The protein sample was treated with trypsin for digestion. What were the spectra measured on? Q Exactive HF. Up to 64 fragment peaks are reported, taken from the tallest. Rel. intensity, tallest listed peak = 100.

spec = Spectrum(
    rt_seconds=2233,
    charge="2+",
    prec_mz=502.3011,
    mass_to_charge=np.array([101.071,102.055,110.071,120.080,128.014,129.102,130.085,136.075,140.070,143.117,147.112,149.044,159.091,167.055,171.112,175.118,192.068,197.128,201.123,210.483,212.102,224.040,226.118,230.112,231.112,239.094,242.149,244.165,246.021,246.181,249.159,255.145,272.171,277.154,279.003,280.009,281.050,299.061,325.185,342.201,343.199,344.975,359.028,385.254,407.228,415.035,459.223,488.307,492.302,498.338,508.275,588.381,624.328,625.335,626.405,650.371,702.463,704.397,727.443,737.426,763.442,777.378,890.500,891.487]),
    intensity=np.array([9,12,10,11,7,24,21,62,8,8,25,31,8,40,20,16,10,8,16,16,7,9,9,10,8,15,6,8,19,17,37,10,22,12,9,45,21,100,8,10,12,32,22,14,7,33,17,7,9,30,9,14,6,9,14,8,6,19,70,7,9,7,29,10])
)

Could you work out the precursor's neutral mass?
1002.588 Da, which is the difference m/z − 1.00728 multiplied by 2.

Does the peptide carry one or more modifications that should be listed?
No, there is none to report.

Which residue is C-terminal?
Arginine [R].

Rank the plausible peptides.
  IYTQLLPR - near certain

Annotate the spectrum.
101.071 (imm. Q), 136.075 (imm. Y), 175.118 (y(1)), 249.159 (a(2)), 255.145 (y(2)-NH3), 272.171 (y(2)), 277.154 (b(2)), 325.185 (int. TQL-H2O), 343.199 (int. TQL), 385.254 (y(3)), 498.338 (y(4)), 727.443 (y(6)), 890.500 (y(7))

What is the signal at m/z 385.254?
m/z 385.254 is identified as y(3), representing the last 3 residues (LPR), charge 1+.

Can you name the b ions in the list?
b2.

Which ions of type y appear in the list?
y1, y2, y3, y4, y6 and y7.